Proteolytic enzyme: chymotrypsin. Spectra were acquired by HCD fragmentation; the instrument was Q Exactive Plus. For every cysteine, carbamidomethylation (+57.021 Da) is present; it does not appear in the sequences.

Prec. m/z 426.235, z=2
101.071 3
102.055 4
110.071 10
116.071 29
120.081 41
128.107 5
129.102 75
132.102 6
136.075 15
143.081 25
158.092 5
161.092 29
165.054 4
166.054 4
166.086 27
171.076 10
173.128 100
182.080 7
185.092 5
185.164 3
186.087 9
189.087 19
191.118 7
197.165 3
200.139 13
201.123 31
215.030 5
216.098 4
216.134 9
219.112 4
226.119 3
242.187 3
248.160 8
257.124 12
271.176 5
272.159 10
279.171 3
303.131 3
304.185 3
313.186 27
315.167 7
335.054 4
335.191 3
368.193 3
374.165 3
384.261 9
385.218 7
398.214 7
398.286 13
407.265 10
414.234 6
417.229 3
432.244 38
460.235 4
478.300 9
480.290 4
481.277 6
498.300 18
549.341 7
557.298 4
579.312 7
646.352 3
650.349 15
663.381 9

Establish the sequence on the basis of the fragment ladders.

Charge 2+ and m/z 426.235 put the neutral mass of the precursor at 850.455 Da.

The y series goes from the C-terminus, and its starting value is water plus a proton (19.018):
y1 166.086: +147.068 = F
y2 279.171: +113.085 = L/I
y3 407.265: +128.094 = K
y4 478.300: +71.035 = A
y5 549.341: +71.041 = A
y6 663.381: +114.040 = N
The whole peptide (MH+) lies 188.08 above the last y ion, matching maybe G + M, or S + T; order not shown

b series from the N-terminal end, starting value H+ (1.007):
b2 189.087: +188.080 = maybe G + M, or S + T; order not shown
b3 303.131: +114.044 = N
b4 374.165: +71.034 = A

Putting the steps together: <188.080>NAAKLF. This is not a full sequence. L is written for L/I.

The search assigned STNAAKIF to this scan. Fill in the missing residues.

188.080 Da is ST, whose residues add up to 188.080.
Peptide mass: 850.455 Da (calculated).

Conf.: 0.99
Peak identities:
120.081 immonium F
161.092 a2
166.086 y1
189.087 b2
257.124 internal NAA
171.076 b2-H2O
407.265 y3
384.261 internal AAKI
478.300 y4
663.381 y6
385.218 internal NAAK
549.341 y5
271.176 internal AAK
417.229 prec-H2O++
374.165 b4
646.352 y6-NH3
279.171 y2
303.131 b3